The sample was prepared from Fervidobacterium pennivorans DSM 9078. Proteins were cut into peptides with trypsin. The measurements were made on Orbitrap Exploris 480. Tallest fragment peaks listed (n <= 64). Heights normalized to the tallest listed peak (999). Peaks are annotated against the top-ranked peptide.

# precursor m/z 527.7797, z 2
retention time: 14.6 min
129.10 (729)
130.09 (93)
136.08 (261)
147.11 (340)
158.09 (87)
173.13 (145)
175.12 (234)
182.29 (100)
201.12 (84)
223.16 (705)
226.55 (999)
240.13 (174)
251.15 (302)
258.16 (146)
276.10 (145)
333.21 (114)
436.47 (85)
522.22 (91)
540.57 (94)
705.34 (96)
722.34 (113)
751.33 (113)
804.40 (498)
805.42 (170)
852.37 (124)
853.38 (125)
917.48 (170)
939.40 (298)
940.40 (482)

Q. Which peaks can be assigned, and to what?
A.
m/z 129.10: y1-H2O
m/z 223.16: a2
m/z 804.40: y7
m/z 147.11: y1
m/z 251.15: b2
m/z 240.13: b4²⁺
m/z 917.48: y8
m/z 333.21: y3
m/z 722.34: b6
m/z 705.34: y6
m/z 130.09: y1-NH3

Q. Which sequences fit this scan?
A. HIVENESVK
Confidence: secure, 99%

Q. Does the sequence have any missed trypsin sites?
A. No site was missed.

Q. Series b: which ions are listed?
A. b2, b4 and b6.

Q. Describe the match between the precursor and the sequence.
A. Since the calculated m/z is 527.7800, the error works out to -0.6 ppm.

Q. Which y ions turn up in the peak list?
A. y1, y3, y6, y7 and y8.